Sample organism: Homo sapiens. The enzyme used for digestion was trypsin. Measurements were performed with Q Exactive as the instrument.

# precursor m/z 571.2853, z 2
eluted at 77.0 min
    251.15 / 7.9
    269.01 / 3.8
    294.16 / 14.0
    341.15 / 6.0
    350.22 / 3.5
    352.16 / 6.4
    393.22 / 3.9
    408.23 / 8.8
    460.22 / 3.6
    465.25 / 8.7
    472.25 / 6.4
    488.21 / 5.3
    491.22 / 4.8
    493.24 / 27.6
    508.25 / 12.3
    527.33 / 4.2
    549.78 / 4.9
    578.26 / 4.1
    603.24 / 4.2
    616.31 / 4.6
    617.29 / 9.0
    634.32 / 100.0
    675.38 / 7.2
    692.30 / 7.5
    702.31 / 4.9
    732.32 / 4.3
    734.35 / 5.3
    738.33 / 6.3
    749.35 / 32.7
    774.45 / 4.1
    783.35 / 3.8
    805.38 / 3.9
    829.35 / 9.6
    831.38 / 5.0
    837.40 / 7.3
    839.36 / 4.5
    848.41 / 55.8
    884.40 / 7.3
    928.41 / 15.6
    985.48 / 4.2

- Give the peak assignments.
  y3 +NFK at 408.23, y5 +PE at 634.32, y6 +D at 749.35, y7 +V at 848.41, y8 +H at 985.48, y8^2+ at 493.24, b2 +(+43.01)-LH at 294.16, b3 +V at 393.22, b4 +D at 508.25, b6 +PE at 734.35, y5-H2O at 616.31, y5-NH3 at 617.29, y6-NH3 at 732.32, int. PEN at 341.15, int. HVD at 352.16, int. PENF at 488.21

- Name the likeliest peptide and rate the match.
    (+43.01)-LHVDPENFK 0.90

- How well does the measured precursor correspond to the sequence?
  theoretical_mz=571.2855; error=-0.3 ppm.

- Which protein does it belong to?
  Hemoglobin subunit gamma-2 (HBG2, P69892), residues 97 to 105 (shared; other genes: 3).